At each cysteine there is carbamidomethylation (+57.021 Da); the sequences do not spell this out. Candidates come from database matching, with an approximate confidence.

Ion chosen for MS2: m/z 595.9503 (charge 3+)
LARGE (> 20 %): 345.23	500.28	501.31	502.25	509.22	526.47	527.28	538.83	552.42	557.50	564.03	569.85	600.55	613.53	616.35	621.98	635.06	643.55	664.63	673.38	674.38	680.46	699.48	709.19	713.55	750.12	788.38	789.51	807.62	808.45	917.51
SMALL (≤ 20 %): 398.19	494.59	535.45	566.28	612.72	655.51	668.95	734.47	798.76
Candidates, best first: unassigned
Observed mass: 1784.829 Da

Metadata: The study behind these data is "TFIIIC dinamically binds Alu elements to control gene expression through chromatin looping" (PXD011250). Taxonomy: Homo sapiens. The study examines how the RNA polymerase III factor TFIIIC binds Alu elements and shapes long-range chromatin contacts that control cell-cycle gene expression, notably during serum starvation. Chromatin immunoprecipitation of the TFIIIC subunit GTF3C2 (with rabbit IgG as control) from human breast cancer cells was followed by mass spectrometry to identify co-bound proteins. The sample: extract: chromatin immunoprecipitation, on-bead tryptic digest. The protease used was trypsin. Run on LTQ Orbitrap Velos, fragmented with CID. Low-resolution MS/MS; allow 0.5 m/z on fragment masses.